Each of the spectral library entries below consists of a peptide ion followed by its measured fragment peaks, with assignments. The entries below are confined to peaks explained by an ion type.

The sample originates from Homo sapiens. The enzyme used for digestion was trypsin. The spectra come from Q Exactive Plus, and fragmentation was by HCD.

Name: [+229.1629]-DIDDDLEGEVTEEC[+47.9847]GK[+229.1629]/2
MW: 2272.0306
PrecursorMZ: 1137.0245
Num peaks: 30
230.170 15 tag ion
345.195 8 b1
376.274 26 y1
415.285 1 y2-H2O
430.285 2 a2
433.296 100 y2
458.280 4 b2
573.306 8 b3
584.289 5 y3
688.333 9 b4
695.322 2 y4-H2O
803.360 22 b5
888.448 1 a6
916.443 7 b6
943.421 1 y6
1017.492 2 a7
1045.486 10 b7
1102.508 4 b8
1203.554 3 a9
1213.538 1 b9-H2O
1231.549 12 b9
1232.553 13 b9 iso1
1330.617 4 b10
1331.620 6 b10 iso1
1413.654 1 b11-H2O
1414.655 2 b11-H2O iso1
1431.662 1 b11
1432.669 2 b11 iso1
1560.705 1 b12
1689.750 3 b13
Match probability: 0.90